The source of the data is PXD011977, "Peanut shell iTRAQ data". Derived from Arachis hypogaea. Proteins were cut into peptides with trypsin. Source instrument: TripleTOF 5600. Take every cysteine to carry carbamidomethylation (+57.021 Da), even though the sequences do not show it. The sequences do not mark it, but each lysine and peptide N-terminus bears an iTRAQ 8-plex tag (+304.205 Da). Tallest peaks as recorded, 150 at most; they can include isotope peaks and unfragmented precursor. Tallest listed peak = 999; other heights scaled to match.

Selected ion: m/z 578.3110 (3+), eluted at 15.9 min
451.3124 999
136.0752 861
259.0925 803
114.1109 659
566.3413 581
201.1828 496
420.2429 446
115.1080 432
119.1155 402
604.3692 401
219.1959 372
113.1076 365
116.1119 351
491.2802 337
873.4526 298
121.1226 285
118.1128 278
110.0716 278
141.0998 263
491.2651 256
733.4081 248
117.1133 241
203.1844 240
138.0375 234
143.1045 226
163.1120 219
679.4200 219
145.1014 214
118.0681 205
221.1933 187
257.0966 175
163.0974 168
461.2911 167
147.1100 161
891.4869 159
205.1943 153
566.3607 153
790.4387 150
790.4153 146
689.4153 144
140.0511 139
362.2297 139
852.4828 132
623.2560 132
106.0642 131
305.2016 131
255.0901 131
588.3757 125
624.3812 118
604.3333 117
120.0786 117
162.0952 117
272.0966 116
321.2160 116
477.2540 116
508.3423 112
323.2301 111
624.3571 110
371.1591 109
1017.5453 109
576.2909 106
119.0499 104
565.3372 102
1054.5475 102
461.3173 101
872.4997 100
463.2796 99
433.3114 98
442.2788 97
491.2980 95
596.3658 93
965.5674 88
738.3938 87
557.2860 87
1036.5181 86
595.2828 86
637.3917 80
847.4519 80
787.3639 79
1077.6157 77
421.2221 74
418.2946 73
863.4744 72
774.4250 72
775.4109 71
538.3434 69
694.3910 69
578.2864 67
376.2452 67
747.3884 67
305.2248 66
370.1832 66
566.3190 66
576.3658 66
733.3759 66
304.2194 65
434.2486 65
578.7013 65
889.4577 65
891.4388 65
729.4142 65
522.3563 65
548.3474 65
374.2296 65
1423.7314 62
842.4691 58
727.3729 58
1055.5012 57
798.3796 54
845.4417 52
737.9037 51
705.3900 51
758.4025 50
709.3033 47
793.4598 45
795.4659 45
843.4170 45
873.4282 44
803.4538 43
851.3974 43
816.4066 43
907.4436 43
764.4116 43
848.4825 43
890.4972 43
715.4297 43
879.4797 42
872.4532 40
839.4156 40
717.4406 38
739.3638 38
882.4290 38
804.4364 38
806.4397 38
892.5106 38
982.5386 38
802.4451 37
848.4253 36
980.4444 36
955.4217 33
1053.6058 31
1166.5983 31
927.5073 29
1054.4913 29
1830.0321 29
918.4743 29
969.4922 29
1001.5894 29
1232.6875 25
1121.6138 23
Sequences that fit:
1) DAIEGTYIDK (99%)
Modified residues: only the fixed ones
Molecular formula: C63[13C]14H125N17[15N]2O25
Monoisotopic mass: 1731.9504 Da
Mass error: -22.6 ppm
Explained intensity: 40%
Bond coverage: 9 of 9
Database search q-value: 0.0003
From protein: Small ribosomal subunit protein uS17 (Ahy_A01g001307, A0A445AVN4)
Residues: 48-57
Order not fixed by the main ion series: none
Annotation: 451.3124 y(1); 136.0752 Imm-Y; 114.1109 reporter ion; 566.3413 y(2); 420.2429 b(1); 115.1080 reporter ion; 119.1155 reporter ion; 604.3692 b(3); 113.1076 reporter ion; 116.1119 reporter ion; 491.2802 b(2); 873.4526 b(6)-18; 121.1226 reporter ion; 118.1128 reporter ion; 733.4081 b(4); 117.1133 reporter ion; 679.4200 y(3); 891.4869 b(6); 790.4153 b(5); 1054.5475 b(7); 463.2796 a(2); 433.3114 y(1)-18; 1036.5181 b(7)-18; 576.3658 a(3); 548.3474 y(2)-18; 982.5386 y(6)-18